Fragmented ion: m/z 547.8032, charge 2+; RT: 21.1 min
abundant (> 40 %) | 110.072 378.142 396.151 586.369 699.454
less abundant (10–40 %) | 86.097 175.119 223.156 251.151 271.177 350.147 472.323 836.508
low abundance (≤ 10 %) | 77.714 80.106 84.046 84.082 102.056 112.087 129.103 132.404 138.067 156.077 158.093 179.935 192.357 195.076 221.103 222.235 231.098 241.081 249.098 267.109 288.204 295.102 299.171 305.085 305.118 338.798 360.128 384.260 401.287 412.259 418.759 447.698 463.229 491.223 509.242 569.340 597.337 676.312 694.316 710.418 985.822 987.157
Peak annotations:
84.05,imm. E-H2O
86.10,imm. L/I
102.06,a1
110.07,imm. H
112.09,imm. R-NH3
158.09,y1-NH3
175.12,y1
223.16,internal HI-CO
231.10,a2
241.08,b2-H2O
249.10,internal EH-H2O
251.15,internal HI
267.11,internal EH
271.18,y2-NH3
288.20,y2
299.17,internal INA
378.14,b3-H2O
384.26,y3-NH3
396.15,b3
401.29,y3
412.26,internal INAL
418.76,y7^2
472.32,y4
491.22,b4-H2O
509.24,b4
569.34,y5-NH3
586.37,y5
676.31,b6-H2O
694.32,b6
699.45,y6
836.51,y7
Peptide candidates:
  EEHINALIR (confidence 99%)
Molecular formula: C47H79N15O15
Calculated mass: 1093.5880 Da
Precursor mass error: +3.5 ppm
Matched intensity: 87%
Cleavages seen: 7 of 8
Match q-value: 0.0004
Protein match: 60S ribosomal protein L7 (SMACR_02108, A0A8S8ZG88)
Precursor neutral mass: 1093.592 Da

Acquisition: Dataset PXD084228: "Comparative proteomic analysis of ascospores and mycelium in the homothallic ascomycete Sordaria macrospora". Species sampled: Sordaria macrospora. The sample: genotype: wild type; medium: SWG medium. Protease for the digest: trypsin. Run on Q Exactive HF, fragmented with HCD.